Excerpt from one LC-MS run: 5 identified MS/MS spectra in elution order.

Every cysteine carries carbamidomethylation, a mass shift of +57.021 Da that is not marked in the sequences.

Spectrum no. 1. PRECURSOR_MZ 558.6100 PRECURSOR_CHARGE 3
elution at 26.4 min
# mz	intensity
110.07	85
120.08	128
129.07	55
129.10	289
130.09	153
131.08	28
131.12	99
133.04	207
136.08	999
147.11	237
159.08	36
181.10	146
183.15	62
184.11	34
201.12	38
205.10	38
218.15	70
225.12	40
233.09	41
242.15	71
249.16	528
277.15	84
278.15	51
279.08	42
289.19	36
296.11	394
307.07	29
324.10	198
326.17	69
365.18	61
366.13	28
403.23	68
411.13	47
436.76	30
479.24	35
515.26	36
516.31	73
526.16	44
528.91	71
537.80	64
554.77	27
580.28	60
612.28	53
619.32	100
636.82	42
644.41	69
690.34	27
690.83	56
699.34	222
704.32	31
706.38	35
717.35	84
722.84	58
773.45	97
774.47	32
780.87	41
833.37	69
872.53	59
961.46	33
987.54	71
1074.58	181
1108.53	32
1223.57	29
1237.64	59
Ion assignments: 147.11 y1 +K | 218.15 y2 +A | 289.19 y3 +A | 403.23 y4 +N | 516.31 y5 +L | 644.41 y6 +K | 773.45 y7 +E | 436.76 y8²⁺ +V | 987.54 y9 +D | 1074.58 y10 +S | 537.80 y10²⁺ | 1237.64 y11 +Y | 619.32 y11²⁺ | 699.34 y12²⁺ +C | 780.87 y13²⁺ +Y | 277.15 b2 +LY | 129.10 y1-H2O | 130.09 y1-NH3 | 201.12 y2-NH3 | 690.34 y12-H2O²⁺ | 690.83 y12-NH3²⁺ | 249.16 a2 | 296.11 int(YC-CO) | 324.10 int(YC) | 366.13 int(YSD) | 411.13 int(CYS) | 526.16 int(CYSD) | 133.04 immonium C(cam) | 136.08 immonium Y
Interpretation: LYCYSDVEKLNAAK (99%)
Elemental formula: C74H116N18O24S
Calculated mass: 1672.8131 Da
Error: -2.9 ppm
Share of listed intensity explained: 70%

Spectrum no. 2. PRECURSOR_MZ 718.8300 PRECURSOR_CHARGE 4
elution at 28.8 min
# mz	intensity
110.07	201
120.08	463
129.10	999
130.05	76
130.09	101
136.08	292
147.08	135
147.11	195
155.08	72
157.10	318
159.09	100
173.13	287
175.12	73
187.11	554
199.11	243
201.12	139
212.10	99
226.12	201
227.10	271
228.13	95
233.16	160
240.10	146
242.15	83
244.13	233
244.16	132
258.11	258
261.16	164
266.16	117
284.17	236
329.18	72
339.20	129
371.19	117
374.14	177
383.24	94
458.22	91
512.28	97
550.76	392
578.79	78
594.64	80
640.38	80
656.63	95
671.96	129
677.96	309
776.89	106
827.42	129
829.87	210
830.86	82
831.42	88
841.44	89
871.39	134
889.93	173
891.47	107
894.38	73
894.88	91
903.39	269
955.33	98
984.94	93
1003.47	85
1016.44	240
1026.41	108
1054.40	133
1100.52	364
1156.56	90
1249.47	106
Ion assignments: 147.11 y1 +K | 284.17 y2 +H | 383.24 y3 +V | 512.28 y4 +E | 640.38 y5 +K | 1156.56 y9 | 578.79 y9²⁺ | 829.87 y14²⁺ | 903.39 y15²⁺ +M[+15.9949] | 1016.44 y17²⁺ +PE | 677.96 y17³⁺ | 157.10 b2 +GV | 244.13 b3 +S | 841.44 b8 | 130.09 y1-NH3 | 266.16 y2-H2O | 871.39 y15-CH4SO²⁺ | 894.38 y15-H2O²⁺ | 894.88 y15-NH3²⁺ | 226.12 b3-H2O | 339.20 b4-H2O | 129.10 a2 | 329.18 int(SLQ) | 371.19 int(LQE) | 374.14 int(PEM[+15.9949]) | 458.22 int(SLQE) | 110.07 immonium H | 159.09 immonium W
Interpretation: GVSLQELNPEM[+15.9949]GTDNDSENWKEVHK (90%)
Elemental formula: C120H186N34O46S
Calculated mass: 2871.2981 Da
Error: -2.5 ppm
Share of listed intensity explained: 46%

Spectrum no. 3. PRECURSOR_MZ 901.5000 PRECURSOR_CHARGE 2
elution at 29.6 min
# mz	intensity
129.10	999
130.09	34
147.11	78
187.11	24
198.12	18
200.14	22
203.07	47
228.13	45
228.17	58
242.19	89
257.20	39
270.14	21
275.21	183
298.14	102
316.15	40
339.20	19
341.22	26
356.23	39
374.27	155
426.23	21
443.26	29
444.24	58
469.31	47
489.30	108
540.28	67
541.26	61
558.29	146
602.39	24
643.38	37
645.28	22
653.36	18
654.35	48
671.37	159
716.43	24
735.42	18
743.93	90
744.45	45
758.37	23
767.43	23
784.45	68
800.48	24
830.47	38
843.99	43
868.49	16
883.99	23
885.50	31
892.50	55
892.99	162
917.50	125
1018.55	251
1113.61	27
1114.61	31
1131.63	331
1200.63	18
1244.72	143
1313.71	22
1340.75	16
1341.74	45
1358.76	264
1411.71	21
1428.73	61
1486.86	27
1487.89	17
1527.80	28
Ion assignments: 147.11 y1 +K | 275.21 y2 +K | 374.27 y3 +V | 489.30 y4 +D | 602.39 y5 +I | 716.43 y6 +N | 830.47 y7 +N | 917.50 y8 +S | 1018.55 y9 +T | 1131.63 y10 +L | 1244.72 y11 +I | 1358.76 y12 +N | 1486.86 y13 +K | 743.93 y13²⁺ | 800.48 y14²⁺ +L | 843.99 y15²⁺ +S | 203.07 b2 +DS | 316.15 b3 +L | 444.24 b4 +K | 558.29 b5 +N | 671.37 b6 +I | 784.45 b7 +L | 885.50 b8 +T | 1313.71 b12 | 1428.73 b13 +D | 1527.80 b14 +V | 129.10 y1-H2O | 130.09 y1-NH3 | 257.20 y2-H2O | 1114.61 y10-NH3 | 1340.75 y12-H2O | 1341.74 y12-NH3 | 735.42 y13-NH3²⁺ | 298.14 b3-H2O | 426.23 b4-H2O | 540.28 b5-H2O | 541.26 b5-NH3 | 653.36 b6-H2O | 654.35 b6-NH3 | 767.43 b7-NH3 | 1411.71 b13-NH3 | 892.50 prec-H2O²⁺ | 892.99 prec-NH3²⁺ | 200.14 int(NI-CO) | 228.13 int(NI) | 228.17 int(VK) | 242.19 int(LK) | 341.22 int(NIL) | 356.23 int(LKN) | 443.26 int(SLKN) | 469.31 int(LKNI)
Interpretation: DSLKNILTSNNIDVKK (90%)
Elemental formula: C77H136N22O27
Calculated mass: 1800.9945 Da
Error: -5.0 ppm
Share of listed intensity explained: 94%

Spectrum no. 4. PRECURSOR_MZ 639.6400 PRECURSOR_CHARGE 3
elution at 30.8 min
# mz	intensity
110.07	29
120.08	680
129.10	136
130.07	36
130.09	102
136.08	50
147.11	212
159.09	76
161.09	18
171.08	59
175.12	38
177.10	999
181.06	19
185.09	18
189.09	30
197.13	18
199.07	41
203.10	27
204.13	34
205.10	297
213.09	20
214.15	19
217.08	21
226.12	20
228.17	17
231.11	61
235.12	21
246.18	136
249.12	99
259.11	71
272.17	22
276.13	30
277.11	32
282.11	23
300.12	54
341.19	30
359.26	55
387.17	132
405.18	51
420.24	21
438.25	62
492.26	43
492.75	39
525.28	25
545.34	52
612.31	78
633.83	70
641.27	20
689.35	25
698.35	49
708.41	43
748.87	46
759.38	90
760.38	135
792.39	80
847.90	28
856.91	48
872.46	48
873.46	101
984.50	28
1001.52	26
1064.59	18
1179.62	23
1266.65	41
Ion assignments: 147.11 y1 +K | 246.18 y2 +V | 359.26 y3 +L | 545.34 y4 +W | 708.41 y5 +Y | 1064.59 y8 +NNK | 1179.62 y9 +D | 1266.65 y10 +S | 633.83 y10²⁺ | 698.35 y11²⁺ +E | 748.87 y12²⁺ +T | 792.39 y13²⁺ +S | 856.91 y14²⁺ +E | 205.10 b2 +GF | 129.10 y1-H2O | 130.09 y1-NH3 | 228.17 y2-H2O | 689.35 y11-H2O²⁺ | 847.90 y14-H2O²⁺ | 177.10 a2 | 161.09 int(ST-CO) | 171.08 int(ST-H2O) | 189.09 int(ST) | 199.07 int(ES-H2O) | 217.08 int(ES) | 120.08 immonium F | 136.08 immonium Y | 159.09 immonium W
Interpretation: GFESTESDNNKYWLVK (99%)
Elemental formula: C86H125N21O29
Calculated mass: 1915.8952 Da
Error: +1.5 ppm
Share of listed intensity explained: 68%

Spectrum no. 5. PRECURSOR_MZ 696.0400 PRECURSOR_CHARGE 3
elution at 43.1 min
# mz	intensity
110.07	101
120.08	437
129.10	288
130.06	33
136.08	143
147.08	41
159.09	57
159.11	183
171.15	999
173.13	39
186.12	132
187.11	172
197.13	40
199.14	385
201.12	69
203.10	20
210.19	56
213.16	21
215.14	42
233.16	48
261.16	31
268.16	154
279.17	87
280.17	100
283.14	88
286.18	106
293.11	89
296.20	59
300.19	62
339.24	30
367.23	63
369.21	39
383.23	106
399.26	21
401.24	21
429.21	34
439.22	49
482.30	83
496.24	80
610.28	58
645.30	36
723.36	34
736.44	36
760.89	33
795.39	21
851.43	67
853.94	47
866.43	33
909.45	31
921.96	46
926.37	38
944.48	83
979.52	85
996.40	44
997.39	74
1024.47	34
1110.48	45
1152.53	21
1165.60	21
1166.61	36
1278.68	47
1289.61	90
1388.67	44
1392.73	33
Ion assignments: 439.22 y3 +KEY | 496.24 y4 +G | 610.28 y5 +N | 723.36 y6 +L | 909.45 y7 +W | 1024.47 y8 +D | 1152.53 y9 +Q | 1289.61 y10 +H | 645.30 y10²⁺ | 1388.67 y11 +V | 851.43 y14²⁺ +LTV | 944.48 y16²⁺ +SV | 199.14 b2 +VV | 286.18 b3 +S | 293.11 y2-H2O | 268.16 b3-H2O | 367.23 b4-H2O | 171.15 a2 | 159.11 int(VS-CO) | 173.13 int(TV-CO) | 186.12 int(GK) | 187.11 int(VS) | 197.13 int(LT-H2O) | 201.12 int(TV) | 213.16 int(VL) | 215.14 int(LT) | 300.19 int(SVL) | 399.26 int(VSVL) | 401.24 int(SVLT) | 429.21 int(NGKE) | 110.07 immonium H | 136.08 immonium Y | 159.09 immonium W
Interpretation: VVSVLTVVHQDWLNGKEY (99%)
Elemental formula: C96H148N24O28
Calculated mass: 2085.0895 Da
Error: +4.2 ppm
Share of listed intensity explained: 62%

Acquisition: The sample was obtained from Homo sapiens. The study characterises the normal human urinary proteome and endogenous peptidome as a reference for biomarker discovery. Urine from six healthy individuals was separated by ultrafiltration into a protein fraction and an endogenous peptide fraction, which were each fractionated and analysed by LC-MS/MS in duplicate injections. Conditions of this sample: material: urine; clinical group: healthy; extract: protein fraction (ultrafiltration retentate, digested); fraction: fraction 6; method: LC-MS/MS, Q Exactive. Precursors were fragmented using HCD.